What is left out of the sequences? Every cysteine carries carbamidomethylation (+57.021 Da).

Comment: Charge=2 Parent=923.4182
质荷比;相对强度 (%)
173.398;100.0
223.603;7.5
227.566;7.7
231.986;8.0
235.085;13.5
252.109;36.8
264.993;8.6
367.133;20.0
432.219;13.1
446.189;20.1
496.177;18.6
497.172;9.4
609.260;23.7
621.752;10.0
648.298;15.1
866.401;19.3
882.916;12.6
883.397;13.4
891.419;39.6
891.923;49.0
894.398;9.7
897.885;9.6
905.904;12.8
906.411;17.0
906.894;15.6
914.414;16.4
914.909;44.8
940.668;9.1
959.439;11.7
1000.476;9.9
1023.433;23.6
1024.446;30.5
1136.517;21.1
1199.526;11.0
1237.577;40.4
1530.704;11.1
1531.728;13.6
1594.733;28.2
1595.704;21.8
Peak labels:
b2-NH3 235.09
b2 252.11
b3 367.13
y3 432.22
b4 496.18
b5 609.26
y5 648.30
y14^2 866.40
precursor-CH4SO^2 891.42
precursor-CH4SO^2 iso1 891.92
y7 894.40
precursor-H2O^2 914.41
precursor-NH3^2 914.91
y8-CH4SO 959.44
y8 1023.43
y9 1136.52
y10 1237.58
y13 1594.73
Candidates:
  NHDELTLEM[+15.9949]VTDQER (very high, 99%)
Mods: oxidation on M9 | Formula: C74H120N22O31S | Theoretical neutral mass: 1844.8211 Da | Matched intensity: 55% | Cleavages seen: 10 of 14 | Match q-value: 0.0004 | Observed mass: 1844.822 Da | Residues whose order the peaks leave open: M9-V10, T11-D12, Q13-R15

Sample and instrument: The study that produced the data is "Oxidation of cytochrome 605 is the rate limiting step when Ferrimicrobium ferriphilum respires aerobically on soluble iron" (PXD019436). Origin (species): Ferrimicrobium acidiphilum DSM 19497. The sample: run type: fraction series; strain: DSM 19497; material: cells; fraction: basic reverse phase fraction 03. The digest was prepared with trypsin. Instrument: Orbitrap Fusion; fragmentation: HCD.